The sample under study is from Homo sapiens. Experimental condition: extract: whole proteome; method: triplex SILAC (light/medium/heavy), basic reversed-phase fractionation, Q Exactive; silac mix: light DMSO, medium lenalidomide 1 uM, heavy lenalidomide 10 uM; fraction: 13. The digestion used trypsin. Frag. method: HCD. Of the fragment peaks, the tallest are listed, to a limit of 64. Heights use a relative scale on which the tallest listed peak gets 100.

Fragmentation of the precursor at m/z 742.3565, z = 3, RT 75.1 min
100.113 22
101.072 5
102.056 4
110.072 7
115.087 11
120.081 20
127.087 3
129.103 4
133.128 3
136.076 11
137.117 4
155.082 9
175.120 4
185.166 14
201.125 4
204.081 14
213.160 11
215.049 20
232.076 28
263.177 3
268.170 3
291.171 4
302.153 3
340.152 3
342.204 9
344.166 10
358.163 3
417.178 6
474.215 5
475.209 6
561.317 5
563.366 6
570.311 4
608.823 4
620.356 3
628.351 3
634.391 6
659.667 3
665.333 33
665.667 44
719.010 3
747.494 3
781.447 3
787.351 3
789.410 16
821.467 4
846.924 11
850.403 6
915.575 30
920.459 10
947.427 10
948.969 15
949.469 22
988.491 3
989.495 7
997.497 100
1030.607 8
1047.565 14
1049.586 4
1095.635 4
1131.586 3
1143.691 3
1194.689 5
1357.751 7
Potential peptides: {"AC[Carbamidomethyl]PGFDSATRDPEFLWLSR": 0.99}
Modifications: carbamidomethylation on C2; Chemical formula: C99H145N27O30S; Monoisotopic mass: 2224.0371 Da; Mass error: +4.7 ppm; Cleavages seen: 9 of 18; From protein: Type II inositol 1,4,5-trisphosphate 5-phosphatase (INPP5B, P32019); Residues whose order the peaks leave open: A1-C2, S7-D11, P12-E13, F14-L15, W16-S18
Ions assigned:
100.113 22 unassigned
101.072 5 unassigned
102.056 4 imm(E)
110.072 7 unassigned
115.087 11 unassigned
120.081 20 imm(F)
127.087 3 unassigned
129.103 4 unassigned
133.128 3 unassigned
136.076 11 unassigned
137.117 4 unassigned
155.082 9 unassigned
175.120 4 y(1)
185.166 14 unassigned
201.125 4 unassigned
204.081 14 a(2)
213.160 11 unassigned
215.049 20 unassigned
232.076 28 b(2)
263.177 3 unassigned
268.170 3 unassigned
291.171 4 unassigned
302.153 3 internal-PGF
340.152 3 unassigned
342.204 9 unassigned
344.166 10 unassigned
358.163 3 unassigned
417.178 6 internal-PGFD
474.215 5 unassigned
475.209 6 unassigned
561.317 5 y(4)
563.366 6 unassigned
570.311 4 unassigned
608.823 4 unassigned
620.356 3 unassigned
628.351 3 unassigned
634.391 6 unassigned
659.667 3 unassigned
665.333 33 y(17)+++
665.667 44 y(17)+++ M+1
719.010 3 unassigned
747.494 3 unassigned
781.447 3 unassigned
787.351 3 unassigned
789.410 16 y(13)++
821.467 4 y(6)
846.924 11 y(14)++
850.403 6 unassigned
915.575 30 unassigned
920.459 10 y(15)++
947.427 10 unassigned
948.969 15 y(16)++
949.469 22 y(16)++ M+1
988.491 3 y(17)-H2O++
989.495 7 unassigned
997.497 100 y(17)++
1030.607 8 unassigned
1047.565 14 y(8)
1049.586 4 unassigned
1095.635 4 unassigned
1131.586 3 unassigned
1143.691 3 unassigned
1194.689 5 unassigned
1357.751 7 unassigned